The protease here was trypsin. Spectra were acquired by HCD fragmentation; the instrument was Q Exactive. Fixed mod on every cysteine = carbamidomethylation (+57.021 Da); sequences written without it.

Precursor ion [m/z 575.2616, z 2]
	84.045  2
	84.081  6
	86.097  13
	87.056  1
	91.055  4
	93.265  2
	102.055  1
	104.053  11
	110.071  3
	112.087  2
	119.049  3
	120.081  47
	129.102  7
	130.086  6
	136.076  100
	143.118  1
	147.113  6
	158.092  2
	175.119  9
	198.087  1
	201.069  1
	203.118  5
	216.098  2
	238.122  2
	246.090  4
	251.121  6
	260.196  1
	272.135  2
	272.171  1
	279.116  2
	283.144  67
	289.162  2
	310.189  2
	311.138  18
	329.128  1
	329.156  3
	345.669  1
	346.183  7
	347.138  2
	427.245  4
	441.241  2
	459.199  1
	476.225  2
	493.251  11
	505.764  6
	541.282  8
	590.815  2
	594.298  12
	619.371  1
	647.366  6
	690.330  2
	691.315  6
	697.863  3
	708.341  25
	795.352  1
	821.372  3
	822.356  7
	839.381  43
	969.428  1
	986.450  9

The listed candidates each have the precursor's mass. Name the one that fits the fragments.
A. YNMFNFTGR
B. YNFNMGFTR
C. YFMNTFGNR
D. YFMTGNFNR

C, which is YFMNTFGNR. Matched fragment ions of the b and y series: 3 for A, 2 for B, 9 for C and 6 for D.

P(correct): 0.99
Marked peaks: 136.08 -> immonium Y, 283.14 -> a2, 120.08 -> immonium F, 839.38 -> y7, 708.34 -> y6, 311.14 -> b2, 594.30 -> y5, 493.25 -> y4, 104.05 -> immonium M, 175.12 -> y1, 986.45 -> y8, 822.36 -> y7-NH3, 346.18 -> y3, 691.32 -> y6-NH3, 251.12 -> internal FM-CO, 246.09 -> internal MN, 821.37 -> y7-H2O, 329.16 -> y3-NH3, 476.23 -> y4-NH3, 690.33 -> y6-H2O, 347.14 -> internal MNT, 158.09 -> y1-NH3, 216.10 -> internal NT, 272.14 -> y2-NH3, 112.09 -> immonium R-NH3, 279.12 -> internal FM, 289.16 -> y2, 329.13 -> internal MNT-H2O, 969.43 -> y8-NH3, 87.06 -> immonium N, 345.67 -> y6-H2O^2, 198.09 -> internal NT-H2O